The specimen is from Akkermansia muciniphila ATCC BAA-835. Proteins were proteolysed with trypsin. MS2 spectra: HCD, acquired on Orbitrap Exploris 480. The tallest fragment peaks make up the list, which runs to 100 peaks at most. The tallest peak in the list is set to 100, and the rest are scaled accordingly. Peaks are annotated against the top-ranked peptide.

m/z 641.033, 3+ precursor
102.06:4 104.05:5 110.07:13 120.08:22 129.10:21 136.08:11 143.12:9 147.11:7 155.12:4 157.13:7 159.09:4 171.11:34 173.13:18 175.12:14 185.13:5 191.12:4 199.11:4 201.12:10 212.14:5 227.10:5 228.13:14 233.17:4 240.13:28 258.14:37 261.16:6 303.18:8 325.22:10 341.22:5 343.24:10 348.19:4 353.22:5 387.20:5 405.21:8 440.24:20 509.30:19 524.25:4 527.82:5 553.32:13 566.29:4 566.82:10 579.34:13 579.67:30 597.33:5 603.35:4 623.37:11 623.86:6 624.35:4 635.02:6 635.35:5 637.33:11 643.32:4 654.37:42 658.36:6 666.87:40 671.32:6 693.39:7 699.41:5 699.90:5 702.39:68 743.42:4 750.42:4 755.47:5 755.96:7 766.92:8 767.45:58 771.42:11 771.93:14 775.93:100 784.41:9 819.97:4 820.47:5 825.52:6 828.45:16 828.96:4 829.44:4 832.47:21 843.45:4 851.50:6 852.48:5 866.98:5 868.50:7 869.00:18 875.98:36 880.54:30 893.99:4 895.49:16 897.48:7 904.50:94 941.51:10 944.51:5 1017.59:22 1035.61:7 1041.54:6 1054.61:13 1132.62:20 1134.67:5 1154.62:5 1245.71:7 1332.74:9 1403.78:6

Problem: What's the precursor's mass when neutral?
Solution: 1920.077 Da [(m/z − 1.00728) × 3].

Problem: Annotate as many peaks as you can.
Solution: 775.93 is y13^2, 904.50 is y16^2, 702.39 is y12^2, 767.45 is y6, 654.37 is y5, 666.87 is y11^2, 258.14 is b3, 875.98 is y15^2, 171.11 is b2, 880.54 is y7, 240.13 is b3-H2O, 1017.59 is y8, 120.08 is imm. F, 832.47 is y14^2, 1132.62 is y9, 440.24 is y3, 509.30 is y8^2, 173.13 is SL-CO internal, 895.49 is y16-H2O^2, 175.12 is y1, 553.32 is y4, 110.07 is imm. H, 201.12 is SL internal, 566.82 is y9^2, 1332.74 is y11, 143.12 is a2, 303.18 is y2, 405.21 is GSLF internal, 766.92 is y13-H2O^2, 1245.71 is y10, 693.39 is y12-H2O^2, 261.16 is LF internal, 1041.54 is b10, 635.02 is precursor-H2O^3, 1403.78 is y12, 866.98 is y15-H2O^2, 353.22 is b4-H2O, 1154.62 is b11, 635.35 is precursor-NH3^3, 750.42 is y6-NH3, 233.17 is LF-CO internal, 348.19 is SLF internal

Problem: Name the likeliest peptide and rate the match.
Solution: IGSLFASLDHLITLHQR [fairly high, 90%]

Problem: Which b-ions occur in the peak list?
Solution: b2, b3, b10 and b11.

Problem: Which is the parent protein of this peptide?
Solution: Restriction modification system DNA specificity domain (Amuc_1914, B2UNL1), residues 174 to 190.